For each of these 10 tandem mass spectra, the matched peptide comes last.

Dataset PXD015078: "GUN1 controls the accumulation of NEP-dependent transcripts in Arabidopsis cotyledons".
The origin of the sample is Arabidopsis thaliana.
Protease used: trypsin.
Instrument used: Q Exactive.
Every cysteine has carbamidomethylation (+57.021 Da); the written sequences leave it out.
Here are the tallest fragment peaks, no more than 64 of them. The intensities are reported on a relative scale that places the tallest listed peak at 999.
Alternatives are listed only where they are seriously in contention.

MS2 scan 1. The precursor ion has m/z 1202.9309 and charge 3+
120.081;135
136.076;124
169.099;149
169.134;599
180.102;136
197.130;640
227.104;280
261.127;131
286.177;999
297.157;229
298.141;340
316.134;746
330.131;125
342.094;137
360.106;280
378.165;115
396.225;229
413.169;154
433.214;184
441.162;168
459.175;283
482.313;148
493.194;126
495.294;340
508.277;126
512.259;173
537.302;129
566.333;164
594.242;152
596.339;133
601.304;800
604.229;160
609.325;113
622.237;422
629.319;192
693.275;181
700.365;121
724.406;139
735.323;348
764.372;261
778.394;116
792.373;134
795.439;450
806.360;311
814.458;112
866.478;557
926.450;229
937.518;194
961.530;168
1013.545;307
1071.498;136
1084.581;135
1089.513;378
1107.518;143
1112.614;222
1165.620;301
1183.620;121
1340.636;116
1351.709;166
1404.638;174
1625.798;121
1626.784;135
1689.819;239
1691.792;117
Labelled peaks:
mz,ion
286.18,y3
433.21,y4
601.30,y6
764.37,y7
1689.82,y16
360.11,b3
459.18,b4
622.24,b5
735.32,b6
806.36,b7
537.30,y6-CH4SO
700.37,y7-CH4SO
342.09,b3-H2O
441.16,b4-H2O
604.23,b5-H2O
594.24,a5
297.16,internal PAQ
298.14,internal PEA
316.13,internal PAM(+15.99)
330.13,internal DDV
378.17,internal DVY
396.23,internal PAQV
493.19,internal DDVY
495.29,internal PAQVV
508.28,internal PEAPL
512.26,internal PAM(+15.99)PV
596.34,internal PAQVVT
609.33,internal PEAPLT
629.32,internal PLTTTD
120.08,imm F
136.08,imm Y
Best candidate: EDDVYIAPAQVVTQAAFVPEAPLTTTDYPAM(+15.99)PVA [90%]

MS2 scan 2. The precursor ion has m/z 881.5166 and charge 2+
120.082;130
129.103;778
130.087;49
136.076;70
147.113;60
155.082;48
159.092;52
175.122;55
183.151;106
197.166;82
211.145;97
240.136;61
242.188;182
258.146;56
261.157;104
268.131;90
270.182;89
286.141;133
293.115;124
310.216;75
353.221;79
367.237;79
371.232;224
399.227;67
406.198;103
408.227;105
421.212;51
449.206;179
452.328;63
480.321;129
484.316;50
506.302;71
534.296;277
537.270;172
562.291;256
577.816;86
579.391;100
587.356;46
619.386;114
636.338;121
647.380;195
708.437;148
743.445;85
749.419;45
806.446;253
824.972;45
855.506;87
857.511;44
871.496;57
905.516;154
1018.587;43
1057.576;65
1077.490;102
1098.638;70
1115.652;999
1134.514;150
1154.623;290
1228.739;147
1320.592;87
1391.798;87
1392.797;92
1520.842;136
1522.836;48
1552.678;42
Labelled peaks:
mz,ion
147.11,y1
261.16,y2
408.23,y3
537.27,y4
636.34,y5
749.42,y6
806.45,y7
905.52,y8
1018.59,y9
1115.65,y10
1228.74,y11
1391.80,y12
1520.84,y13
824.97,y14^2
242.19,b2
371.23,b3
534.30,b4
647.38,b5
857.51,b7
129.10,y1-H2O
130.09,y1-NH3
353.22,b3-H2O
506.30,a4
619.39,a5
183.15,internal LP-CO
211.15,internal LP
240.14,internal KE-H2O
258.15,internal KE
270.18,internal IVG
293.12,internal EY
310.22,internal PIV
367.24,internal PIVG
399.23,internal GLVE
406.20,internal EYL
421.21,internal KEY
480.32,internal PIVGL
579.39,internal PIVGLV
120.08,imm F
136.08,imm Y
1392.80,y12 13C
Best candidate: IKEYLPIVGLVEFNK [99%]

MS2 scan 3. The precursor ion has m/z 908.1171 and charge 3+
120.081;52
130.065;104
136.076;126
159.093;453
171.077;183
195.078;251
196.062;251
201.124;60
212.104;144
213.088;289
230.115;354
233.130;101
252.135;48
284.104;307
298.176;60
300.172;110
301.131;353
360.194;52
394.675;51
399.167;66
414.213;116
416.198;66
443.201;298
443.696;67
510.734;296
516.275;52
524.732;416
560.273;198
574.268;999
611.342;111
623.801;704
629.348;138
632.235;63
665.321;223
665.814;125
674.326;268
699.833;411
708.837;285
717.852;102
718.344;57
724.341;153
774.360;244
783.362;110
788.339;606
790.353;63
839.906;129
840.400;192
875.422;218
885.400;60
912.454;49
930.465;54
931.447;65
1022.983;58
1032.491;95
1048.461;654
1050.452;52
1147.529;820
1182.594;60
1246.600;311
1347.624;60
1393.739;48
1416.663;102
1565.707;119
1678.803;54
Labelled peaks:
mz,ion
230.12,y2
416.20,y3
788.34,b7
394.68,b7^2
885.40,b8
443.20,b8^2
1048.46,b9
524.73,b9^2
1147.53,b10
574.27,b10^2
1246.60,b11
623.80,b11^2
674.33,b12^2
717.85,b13^2
1565.71,b14
783.36,b14^2
1678.80,b15
839.91,b15^2
875.42,b16^2
212.10,y2-H2O
213.09,y2-NH3
399.17,y3-NH3
724.34,b7-CH4SO
1182.59,b11-CH4SO
665.32,b12-H2O^2
665.81,b12-NH3^2
1416.66,b13-H2O
708.84,b13-H2O^2
774.36,b14-H2O^2
1032.49,b19-NH3^2
201.12,internal VT
300.17,internal LW
301.13,internal WN
360.19,internal PYV
414.21,internal LWN
632.24,internal PASNM(+15.99)D
136.08,imm Y
159.09,imm W
840.40,b15^2 13C
Best candidate: RPASNM(+15.99)DPYVVTSMIAETTLLWNP [99%]

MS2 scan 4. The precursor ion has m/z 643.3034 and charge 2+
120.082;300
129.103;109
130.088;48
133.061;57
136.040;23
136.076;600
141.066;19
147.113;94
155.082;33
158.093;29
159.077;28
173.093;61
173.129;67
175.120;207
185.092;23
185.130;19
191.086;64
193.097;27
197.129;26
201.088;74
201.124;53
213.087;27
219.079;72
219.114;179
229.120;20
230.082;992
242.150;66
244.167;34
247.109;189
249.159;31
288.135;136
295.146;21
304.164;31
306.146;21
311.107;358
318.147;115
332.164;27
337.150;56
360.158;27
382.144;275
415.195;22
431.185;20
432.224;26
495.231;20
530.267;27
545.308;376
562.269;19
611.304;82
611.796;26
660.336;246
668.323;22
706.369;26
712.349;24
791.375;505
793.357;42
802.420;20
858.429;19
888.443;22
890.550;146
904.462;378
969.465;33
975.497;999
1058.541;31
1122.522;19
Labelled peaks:
mz,ion
175.12,y1
304.16,y2
432.22,y3
545.31,y4
660.34,y5
791.38,y6
904.46,y7
975.50,y8
1122.52,y9
311.11,b2
382.14,b3
495.23,b4
158.09,y1-NH3
415.20,y3-NH3
1058.54,y9-CH4SO
247.11,b2-CH4SO
318.15,b3-CH4SO
562.27,b5-CH4SO
611.30,precursor-CH4SO^2
185.13,internal AL
191.09,internal M(+15.99)A-CO
201.12,internal DL-CO
219.08,internal M(+15.99)A
229.12,internal DL
242.15,internal LQ
332.16,internal M(+15.99)AL
360.16,internal LMD
136.08,imm Y
Best candidate: YM(+15.99)ALMDLQER [99%]

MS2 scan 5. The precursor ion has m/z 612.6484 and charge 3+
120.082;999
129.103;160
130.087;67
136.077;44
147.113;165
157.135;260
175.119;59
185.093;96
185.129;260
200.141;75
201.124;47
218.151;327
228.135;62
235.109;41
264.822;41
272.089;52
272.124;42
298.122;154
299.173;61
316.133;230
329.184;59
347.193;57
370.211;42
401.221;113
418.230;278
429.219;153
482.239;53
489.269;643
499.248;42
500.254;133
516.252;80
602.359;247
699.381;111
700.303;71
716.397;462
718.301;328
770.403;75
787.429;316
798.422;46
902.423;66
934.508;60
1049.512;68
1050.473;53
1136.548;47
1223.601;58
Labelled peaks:
mz,ion
147.11,y1
218.15,y2
347.19,y3
418.23,y4
489.27,y5
602.36,y6
716.40,y7
787.43,y8
934.51,y9
1136.55,y11
1223.60,y12
185.13,b2
500.25,b5
902.42,b9
1049.51,b10
129.10,y1-H2O
130.09,y1-NH3
200.14,y2-H2O
201.12,y2-NH3
329.18,y3-H2O
770.40,y8-NH3
482.24,b5-H2O
157.14,a2
185.09,internal PS
228.14,internal NL
272.12,internal AAE
298.12,internal PSM-H2O
299.17,internal ANL
316.13,internal PSM
370.21,internal ANLA
429.22,internal PSML
516.25,internal PSMLS
120.08,imm F
Best candidate: IAPSMLSSDFANLAAEAK [99%]

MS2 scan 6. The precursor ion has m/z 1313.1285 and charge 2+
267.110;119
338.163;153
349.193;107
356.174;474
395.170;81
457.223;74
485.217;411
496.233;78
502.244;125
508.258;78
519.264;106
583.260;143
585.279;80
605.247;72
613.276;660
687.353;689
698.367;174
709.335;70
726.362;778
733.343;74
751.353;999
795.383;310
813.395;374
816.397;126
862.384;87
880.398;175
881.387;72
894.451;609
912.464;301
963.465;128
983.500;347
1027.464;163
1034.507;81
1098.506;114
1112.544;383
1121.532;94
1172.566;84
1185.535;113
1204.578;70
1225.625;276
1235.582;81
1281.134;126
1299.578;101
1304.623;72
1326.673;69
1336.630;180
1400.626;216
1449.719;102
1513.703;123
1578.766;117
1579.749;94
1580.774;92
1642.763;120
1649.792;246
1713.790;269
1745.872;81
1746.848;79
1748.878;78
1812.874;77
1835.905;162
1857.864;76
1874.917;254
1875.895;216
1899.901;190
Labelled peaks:
mz,ion
349.19,y3
496.23,y4
583.26,y5
751.35,y7
880.40,y8
1027.46,y9
1098.51,y10
1185.54,y11
1299.58,y12
1400.63,y13
1513.70,y14
1642.76,y15
1713.79,y16
1812.87,y17
1899.90,y18
356.17,b3
485.22,b4
613.28,b5
726.36,b6
813.40,b7
912.46,b8
983.50,b9
1112.54,b10
1225.63,b11
1326.67,b12
1745.87,b16
1874.92,b17
519.26,y5-CH4SO
687.35,y7-CH4SO
733.34,y7-H2O
816.40,y8-CH4SO
862.38,y8-H2O
963.47,y9-CH4SO
1034.51,y10-CH4SO
1121.53,y11-CH4SO
1235.58,y12-CH4SO
1336.63,y13-CH4SO
1449.72,y14-CH4SO
1578.77,y15-CH4SO
1649.79,y16-CH4SO
1835.91,y18-CH4SO
338.16,b3-H2O
709.34,b6-NH3
795.38,b7-H2O
894.45,b8-H2O
1580.77,b15-H2O
1857.86,b17-NH3
457.22,a4
585.28,a5
698.37,a6
1281.13,precursor-CH4SO^2
1304.62,precursor-NH3^2
267.11,internal HE
395.17,internal HEQ
508.26,internal HEQL
605.25,internal PASM(+15.99)MA
Best candidate: AFHEQLSVAEITNSAFEPASM(+15.99)MAK [90%] / AFHEQLSVAEITNSAFEPASMM(+15.99)AK [10%]
Too few site-determining ions to place the modification firmly.

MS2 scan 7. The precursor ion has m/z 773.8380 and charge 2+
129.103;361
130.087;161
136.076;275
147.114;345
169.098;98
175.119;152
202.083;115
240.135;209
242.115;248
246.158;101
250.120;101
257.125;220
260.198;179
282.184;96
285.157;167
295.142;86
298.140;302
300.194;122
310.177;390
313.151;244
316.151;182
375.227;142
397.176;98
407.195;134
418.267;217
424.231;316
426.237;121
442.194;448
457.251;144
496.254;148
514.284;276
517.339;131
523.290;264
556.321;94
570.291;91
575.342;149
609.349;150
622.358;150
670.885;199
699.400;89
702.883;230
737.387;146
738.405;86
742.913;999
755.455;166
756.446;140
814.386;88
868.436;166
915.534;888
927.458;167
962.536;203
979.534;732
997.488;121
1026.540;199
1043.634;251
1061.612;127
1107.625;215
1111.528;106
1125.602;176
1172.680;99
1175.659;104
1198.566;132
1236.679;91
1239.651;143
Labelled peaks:
mz,ion
175.12,y1
246.16,y2
737.39,y6
868.44,y7
997.49,y8
1111.53,y9
1198.57,y10
202.08,b3
556.32,y5-H2O
136.08,imm Y
Best candidate: SGGM(+15.99)SNEMYNTIAR [90%]

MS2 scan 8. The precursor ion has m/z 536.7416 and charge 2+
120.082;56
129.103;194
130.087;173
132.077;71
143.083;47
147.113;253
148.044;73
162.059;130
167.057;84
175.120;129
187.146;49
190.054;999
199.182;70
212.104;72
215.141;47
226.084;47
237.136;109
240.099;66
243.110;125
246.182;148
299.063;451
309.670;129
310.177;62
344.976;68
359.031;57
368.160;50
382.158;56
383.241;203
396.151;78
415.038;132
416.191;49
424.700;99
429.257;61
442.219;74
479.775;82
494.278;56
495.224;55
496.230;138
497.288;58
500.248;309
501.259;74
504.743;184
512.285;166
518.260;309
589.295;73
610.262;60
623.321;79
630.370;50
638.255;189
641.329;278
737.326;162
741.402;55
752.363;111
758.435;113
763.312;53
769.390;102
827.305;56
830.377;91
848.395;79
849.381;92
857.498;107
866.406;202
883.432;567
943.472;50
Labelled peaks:
mz,ion
147.11,y1
246.18,y2
383.24,y3
512.29,y4
641.33,y5
769.39,y6
883.43,y7
442.22,y7^2
190.05,b1
827.31,b6
129.10,y1-H2O
130.09,y1-NH3
494.28,y4-H2O
623.32,y5-H2O
752.36,y6-NH3
866.41,y7-NH3
240.10,b2-CH4SO
368.16,b3-CH4SO
162.06,a1
504.74,precursor-CH4SO^2
237.14,internal HV
243.11,internal NQ
396.15,internal EEH
495.22,internal EEHV
Best candidate: (+42.01)-M(+15.99)NQEEHVK [99%]

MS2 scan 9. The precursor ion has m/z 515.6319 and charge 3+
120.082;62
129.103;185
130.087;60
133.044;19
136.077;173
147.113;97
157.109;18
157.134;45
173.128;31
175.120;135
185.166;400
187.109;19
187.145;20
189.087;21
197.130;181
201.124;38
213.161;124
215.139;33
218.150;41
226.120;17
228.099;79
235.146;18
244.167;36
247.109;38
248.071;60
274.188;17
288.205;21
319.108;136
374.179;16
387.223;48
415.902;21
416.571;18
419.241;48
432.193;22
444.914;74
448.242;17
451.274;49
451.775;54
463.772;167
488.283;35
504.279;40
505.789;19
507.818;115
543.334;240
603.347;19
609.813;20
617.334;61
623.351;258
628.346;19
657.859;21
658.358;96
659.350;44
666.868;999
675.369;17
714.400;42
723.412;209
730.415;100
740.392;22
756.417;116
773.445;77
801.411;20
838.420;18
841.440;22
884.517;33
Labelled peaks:
mz,ion
175.12,y1
419.24,y3
773.45,y6
387.22,y6^2
451.27,y7^2
507.82,y8^2
543.33,y9^2
623.35,y10^2
415.90,y10^3
666.87,y11^2
444.91,y11^3
723.41,y12^2
213.16,b2
157.11,y1-H2O
756.42,y6-NH3
884.52,y7-NH3
657.86,y11-H2O^2
658.36,y11-NH3^2
714.40,y12-H2O^2
603.35,b11-H2O^2
185.17,a2
173.13,internal LS-CO
201.12,internal LS
248.07,internal SC
319.11,internal SCA
432.19,internal LSCA
120.08,imm F
133.04,imm C(cam)
451.78,y7^2 13C
Best candidate: VLSCAIKPTRPFR [99%]

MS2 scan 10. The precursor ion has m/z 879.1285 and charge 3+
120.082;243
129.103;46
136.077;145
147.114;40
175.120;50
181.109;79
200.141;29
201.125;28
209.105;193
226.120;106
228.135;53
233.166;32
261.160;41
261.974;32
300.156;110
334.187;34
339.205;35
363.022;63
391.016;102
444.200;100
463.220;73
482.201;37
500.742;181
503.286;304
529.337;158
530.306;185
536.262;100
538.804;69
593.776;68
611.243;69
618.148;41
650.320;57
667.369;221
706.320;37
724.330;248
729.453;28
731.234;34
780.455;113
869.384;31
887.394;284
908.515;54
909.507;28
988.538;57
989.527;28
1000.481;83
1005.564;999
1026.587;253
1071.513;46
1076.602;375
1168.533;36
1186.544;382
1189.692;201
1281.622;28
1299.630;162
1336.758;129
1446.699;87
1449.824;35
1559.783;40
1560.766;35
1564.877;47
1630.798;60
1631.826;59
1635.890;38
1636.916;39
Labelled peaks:
mz,ion
175.12,y1
530.31,y5
667.37,y6
334.19,y6^2
780.46,y7
908.52,y8
1005.56,y9
503.29,y9^2
1076.60,y10
538.80,y10^2
1189.69,y11
1336.76,y12
1449.82,y13
1564.88,y14
1635.89,y15
209.11,b2
482.20,b5
611.24,b6
724.33,b7
887.39,b8
444.20,b8^2
1000.48,b9
500.74,b9^2
1071.51,b10
536.26,b10^2
1186.54,b11
593.78,b11^2
1299.63,b12
650.32,b12^2
1446.70,b13
1559.78,b14
988.54,y9-NH3
706.32,b7-H2O
869.38,b8-H2O
1168.53,b11-H2O
1281.62,b12-H2O
181.11,a2
200.14,internal IN-CO
226.12,internal PQ
228.14,internal IN
233.17,internal LF-CO
261.16,internal LF
300.16,internal LAD
339.21,internal PQI
463.22,internal YLAD
120.08,imm F
136.08,imm Y
Best candidate: HATGDEIYLADLFLAPQIHGAINR [99%]